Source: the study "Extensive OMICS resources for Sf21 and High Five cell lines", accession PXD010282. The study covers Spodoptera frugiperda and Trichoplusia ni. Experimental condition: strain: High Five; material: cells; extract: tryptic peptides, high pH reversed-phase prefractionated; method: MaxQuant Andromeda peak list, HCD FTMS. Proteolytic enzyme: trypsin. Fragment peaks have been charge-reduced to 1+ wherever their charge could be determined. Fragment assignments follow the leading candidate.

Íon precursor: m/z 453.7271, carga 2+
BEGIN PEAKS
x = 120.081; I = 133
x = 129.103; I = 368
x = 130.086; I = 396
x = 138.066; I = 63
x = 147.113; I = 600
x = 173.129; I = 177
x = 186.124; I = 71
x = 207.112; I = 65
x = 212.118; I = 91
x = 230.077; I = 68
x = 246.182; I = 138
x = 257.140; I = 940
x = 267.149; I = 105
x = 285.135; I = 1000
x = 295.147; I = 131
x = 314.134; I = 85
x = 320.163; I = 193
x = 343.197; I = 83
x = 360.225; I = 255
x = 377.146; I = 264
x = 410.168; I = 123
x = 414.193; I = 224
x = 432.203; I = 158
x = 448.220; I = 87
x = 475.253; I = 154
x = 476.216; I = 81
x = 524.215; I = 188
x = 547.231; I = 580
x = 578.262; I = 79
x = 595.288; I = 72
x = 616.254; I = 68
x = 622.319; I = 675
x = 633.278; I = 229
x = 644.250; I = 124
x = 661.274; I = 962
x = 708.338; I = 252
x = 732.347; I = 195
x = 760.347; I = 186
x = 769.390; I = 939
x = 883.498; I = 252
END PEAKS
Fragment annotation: 120.08 = imm. F | 129.10 = y1-18 | 130.09 = y1-17 | 147.11 = y1 | 230.08 = int. DN | 246.18 = y2 | 257.14 = a2 | 267.15 = int. FF-28 | 285.14 = b2 | 295.15 = int. FF | 343.20 = y3-17 | 360.23 = y3 | 377.15 = int. FDN | 410.17 = int. FFD | 414.19 = b3-18 | 432.20 = b3 | 475.25 = y4 | 476.22 = int. FDNV | 524.22 = int. FFDN | 547.23 = b4 | 622.32 = y5 | 633.28 = a5 | 644.25 = b5-17 | 661.27 = b5 | 732.35 = a6 | 760.35 = b6 | 769.39 = y6
ID: HFFDNVK 99%
PTMs: none; Chemical formula: C43H59N11O11; Error: +0.1 ppm; Backbone bonds with an ion: 6 of 6; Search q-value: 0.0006; Precursor neutral mass: 905.440 Da; Order not fixed by the main ion series: none